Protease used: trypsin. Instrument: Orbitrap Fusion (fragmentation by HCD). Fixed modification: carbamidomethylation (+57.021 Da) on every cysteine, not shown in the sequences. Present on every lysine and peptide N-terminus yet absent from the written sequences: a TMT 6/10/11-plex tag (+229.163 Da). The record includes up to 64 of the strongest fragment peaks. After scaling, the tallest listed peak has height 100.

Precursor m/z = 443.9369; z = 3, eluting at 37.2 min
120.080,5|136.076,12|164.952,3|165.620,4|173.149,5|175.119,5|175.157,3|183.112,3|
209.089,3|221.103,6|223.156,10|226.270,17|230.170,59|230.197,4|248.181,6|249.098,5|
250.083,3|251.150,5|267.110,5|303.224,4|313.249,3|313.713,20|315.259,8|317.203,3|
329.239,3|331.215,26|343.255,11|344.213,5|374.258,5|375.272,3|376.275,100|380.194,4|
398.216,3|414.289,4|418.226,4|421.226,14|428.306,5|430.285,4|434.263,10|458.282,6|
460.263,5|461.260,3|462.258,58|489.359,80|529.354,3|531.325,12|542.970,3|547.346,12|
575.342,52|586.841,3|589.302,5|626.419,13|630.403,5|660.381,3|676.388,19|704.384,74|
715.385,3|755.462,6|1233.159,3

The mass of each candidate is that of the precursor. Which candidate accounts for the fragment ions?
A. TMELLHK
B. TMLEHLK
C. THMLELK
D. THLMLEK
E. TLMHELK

Option B.

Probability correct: 99%
Peak assignments:
int. HL-CO 223.156
intact tag 230.170
int. EH-H2O 249.098
int. HL 251.150
int. EH 267.110
a1 303.224
y3^2 313.713
b1 331.215
y1 376.275
int. LEH 380.194
b5^2 421.226
a2 434.263
b2 462.258
y2 489.359
a3 547.346
b3 575.342
y3 626.419
a4 676.388
b4 704.384
y4 755.462